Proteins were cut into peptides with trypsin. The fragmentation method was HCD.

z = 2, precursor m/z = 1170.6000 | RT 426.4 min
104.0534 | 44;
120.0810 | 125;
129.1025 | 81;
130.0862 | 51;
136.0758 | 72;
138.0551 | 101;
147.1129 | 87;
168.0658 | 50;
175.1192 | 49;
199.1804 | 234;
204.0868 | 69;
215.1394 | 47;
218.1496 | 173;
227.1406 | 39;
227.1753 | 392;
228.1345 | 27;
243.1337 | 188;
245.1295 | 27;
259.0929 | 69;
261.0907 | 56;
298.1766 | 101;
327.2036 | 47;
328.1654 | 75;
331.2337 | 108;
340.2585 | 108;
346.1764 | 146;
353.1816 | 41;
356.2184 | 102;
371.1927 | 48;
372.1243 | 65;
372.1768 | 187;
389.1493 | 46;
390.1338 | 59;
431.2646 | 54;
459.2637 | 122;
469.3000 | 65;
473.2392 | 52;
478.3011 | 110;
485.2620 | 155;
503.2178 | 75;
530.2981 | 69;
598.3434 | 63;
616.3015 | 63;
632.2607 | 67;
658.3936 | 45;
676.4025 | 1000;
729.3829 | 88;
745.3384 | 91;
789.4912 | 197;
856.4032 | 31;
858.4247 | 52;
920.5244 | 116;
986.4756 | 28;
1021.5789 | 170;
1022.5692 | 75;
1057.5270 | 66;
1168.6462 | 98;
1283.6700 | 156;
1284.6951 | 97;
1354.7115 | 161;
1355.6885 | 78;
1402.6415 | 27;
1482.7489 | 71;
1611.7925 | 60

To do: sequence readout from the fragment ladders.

From precursor m/z 1170.6000 and charge 2+, the neutral mass comes to 2339.185 Da.

y ladder, read from the C-terminal end, beginning with water plus a proton (19.018):
y1 147.1129: +128.0951 = K
y2 218.1496: +71.0367 = A
y3 331.2337: +113.0841 = L/I
y4 478.3011: +147.0674 = F
y6 676.4025: +198.1014 = a gap that fits P + T (order open)
y7 789.4912: +113.0887 = L/I
y8 920.5244: +131.0332 = M
y9 1021.5789: +101.0545 = T
y10 1168.6462: +147.0673 = F
y11 1283.6700: +115.0238 = D
y12 1354.7115: +71.0415 = A
What remains between the final y ion and the whole peptide (MH+)? 985.48 = an unresolved gap

The b ladder begins at 1.007 (a proton) and is read from the N-terminus:
b2 227.1753: +226.1680 = possibly L/I + L/I
b3 340.2585: +113.0832 = L/I
b4 469.3000: +129.0415 = E
b5 598.3434: +129.0434 = E
b6 729.3829: +131.0395 = M
b7 858.4247: +129.0418 = E
b8 986.4756: +128.0509 = Q
b9 1057.5270: +71.0514 = A

From these steps alone: <gap 226.1680>LEEMEQADFTML<gap 198.1014>FLAK. Read L as L or I.

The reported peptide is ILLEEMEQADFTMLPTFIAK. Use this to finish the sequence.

226.1680 = IL (calculated 226.168)
198.1014 = PT (calculated 198.100)
The whole peptide comes to 2339.179 Da, against 2339.185 measured.

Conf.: 0.99
Peak labels:
676.4025	y6
227.1753	b2
199.1804	a2
789.4912	y7
243.1337	LE internal
372.1768	LEE internal
218.1496	y2
1021.5789	y9
1354.7115	y12
1283.6700	y11
485.2620	LLEE internal
346.1764	TML internal
120.0810	imm F
920.5244	y8
478.3011	y4
340.2585	b3
331.2337	y3
356.2184	LLE internal
1168.6462	y10
729.3829	b6
147.1129	y1
129.1025	y1-H2O
503.2178	LEEM internal
1482.7489	y13
259.0929	EE internal
530.2981	PTFIA internal
1057.5270	b9
469.3000	b4
372.1243	EEM-H2O internal
598.3434	b5
1611.7925	y14
390.1338	EEM internal
261.0907	EM internal
858.4247	b7
130.0862	y1-NH3
215.1394	LE-CO internal
389.1493	MEQ internal
658.3936	y6-H2O
104.0534	imm M
986.4756	b8
245.1295	ML internal
1402.6415	b12-H2O